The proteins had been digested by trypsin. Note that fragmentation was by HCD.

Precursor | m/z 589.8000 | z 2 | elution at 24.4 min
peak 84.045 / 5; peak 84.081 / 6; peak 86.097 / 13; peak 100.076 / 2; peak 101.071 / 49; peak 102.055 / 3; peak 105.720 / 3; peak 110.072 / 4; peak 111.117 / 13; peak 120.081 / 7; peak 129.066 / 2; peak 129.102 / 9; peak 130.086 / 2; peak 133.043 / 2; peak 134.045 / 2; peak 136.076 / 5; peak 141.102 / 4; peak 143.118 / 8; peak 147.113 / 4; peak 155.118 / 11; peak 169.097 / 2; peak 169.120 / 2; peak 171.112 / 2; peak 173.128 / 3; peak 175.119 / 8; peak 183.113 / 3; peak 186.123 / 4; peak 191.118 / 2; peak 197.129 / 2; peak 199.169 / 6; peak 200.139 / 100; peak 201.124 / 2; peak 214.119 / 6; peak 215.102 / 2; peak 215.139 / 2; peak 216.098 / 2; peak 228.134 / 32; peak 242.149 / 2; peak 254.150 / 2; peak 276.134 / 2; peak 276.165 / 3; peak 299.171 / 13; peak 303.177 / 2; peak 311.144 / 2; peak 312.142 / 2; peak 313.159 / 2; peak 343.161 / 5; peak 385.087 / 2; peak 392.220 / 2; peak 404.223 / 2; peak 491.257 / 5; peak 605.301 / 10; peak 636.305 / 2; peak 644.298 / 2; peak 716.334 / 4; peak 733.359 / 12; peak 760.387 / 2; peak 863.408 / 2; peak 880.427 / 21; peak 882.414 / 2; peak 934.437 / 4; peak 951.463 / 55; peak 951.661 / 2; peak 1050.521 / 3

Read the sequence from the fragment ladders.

Precursor record: m/z 589.8000 | charge 2+ | neutral mass 1177.585 Da.

y series | from C-terminus | start H2O + H+ (19.018):
y1 175.119: +156.101 = R
y2 276.165: +101.046 = T
y3 404.223: +128.058 = Q
y4 491.257: +87.034 = S
y5 605.301: +114.044 = N
y6 733.359: +128.058 = Q
y7 880.427: +147.068 = F
y8 951.463: +71.036 = A
Remaining mass between the last y ion and MH+: 227.13 = possibly A + R, or L/I + N, or Q + V

b ladder, starting at 1.007 for a proton, read from the N-terminus:
b1 129.066: +128.059 = A with the terminal +57.02
b2 228.134: +99.068 = V
b3 299.171: +71.037 = A

The spectrum is assigned to [+57.0215]-AVAFQNSQTR, calculated mass 1177.584 Da.

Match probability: 85%
Ions assigned: 84.05 (immonium Q-NH3); 101.07 (a1); 120.08 (immonium F); 129.07 (b1); 143.12 (VA-CO internal); 171.11 (VA internal); 175.12 (y1); 200.14 (a2); 216.10 (SQ internal); 228.13 (b2); 276.13 (FQ internal); 276.17 (y2); 299.17 (b3); 404.22 (y3); 491.26 (y4); 605.30 (y5); 716.33 (y6-NH3); 733.36 (y6); 863.41 (y7-NH3); 880.43 (y7); 934.44 (y8-NH3); 951.46 (y8)